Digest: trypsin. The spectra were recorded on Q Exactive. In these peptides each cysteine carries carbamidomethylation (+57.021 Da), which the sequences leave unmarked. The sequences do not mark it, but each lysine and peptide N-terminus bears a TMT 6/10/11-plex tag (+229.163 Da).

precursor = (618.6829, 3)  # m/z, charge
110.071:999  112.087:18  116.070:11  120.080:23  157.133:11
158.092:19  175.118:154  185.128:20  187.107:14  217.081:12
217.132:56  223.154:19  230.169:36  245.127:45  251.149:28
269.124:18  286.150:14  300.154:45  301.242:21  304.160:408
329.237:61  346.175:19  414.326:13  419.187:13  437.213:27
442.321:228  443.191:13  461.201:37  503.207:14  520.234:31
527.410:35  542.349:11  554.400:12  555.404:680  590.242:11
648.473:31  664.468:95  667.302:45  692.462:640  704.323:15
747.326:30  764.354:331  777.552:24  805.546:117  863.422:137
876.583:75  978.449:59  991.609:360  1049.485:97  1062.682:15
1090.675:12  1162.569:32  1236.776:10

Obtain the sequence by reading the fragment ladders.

Precursor at m/z 618.6829 and 3+, hence neutral mass 1853.027 Da.

y series read C-terminus first; origin at water plus a proton (19.018):
y1 175.118: +156.100 = R
y2 304.160: +129.042 = E
y3 419.187: +115.027 = D
y4 520.234: +101.047 = T
y5 667.302: +147.068 = F
y6 764.354: +97.052 = P
y7 863.422: +99.068 = V
y8 978.449: +115.027 = D
y9 1049.485: +71.036 = A
y10 1162.569: +113.084 = L/I
Last y ion to MH+: 691.47 = a gap of unknown composition

The b series goes from the N-terminus, and its starting value is a proton (1.007):
b1 329.237: +328.230 = V with the terminal +229.16
b2 442.321: +113.084 = L/I
b3 555.404: +113.083 = L/I
b4 692.462: +137.058 = H
b5 805.546: +113.084 = L/I
b6 876.583: +71.037 = A
b7 991.609: +115.026 = D
b8 1090.675: +99.066 = V

With a calculated mass of 1853.025 Da, VLLHLADVPFTDER is the matched peptide. Telling L from I takes more than these masses.

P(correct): 99%
Interpreted peaks:
110.071 H immonium
555.404 b(3)
692.462 b(4)
304.160 y(2)
991.609 b(7)
764.354 y(6)
442.321 b(2)
175.118 y(1)
863.422 y(7)
805.546 b(5)
1049.485 y(9)
664.468 a(4)
876.583 b(6)
329.237 b(1)
978.449 y(8)
217.132 internal PF-28
667.302 y(5)
245.127 internal PF
300.154 internal LAD
461.201 internal PFTD
230.169 tag ion
527.410 a(3)
1162.569 y(10)
520.234 y(4)
747.326 y(6)-17
251.149 internal LH
437.213 internal HLAD
777.552 a(5)
120.080 F immonium
301.242 a(1)
185.128 internal LA
223.154 internal LH-28
158.092 y(1)-17
346.175 internal PFT
112.087 R-17 immonium
1062.682 a(8)
286.150 y(2)-18
503.207 y(4)-17
419.187 y(3)
414.326 a(2)
1090.675 b(8)
217.081 internal TD
157.133 internal LA-28
590.242 internal PFTDE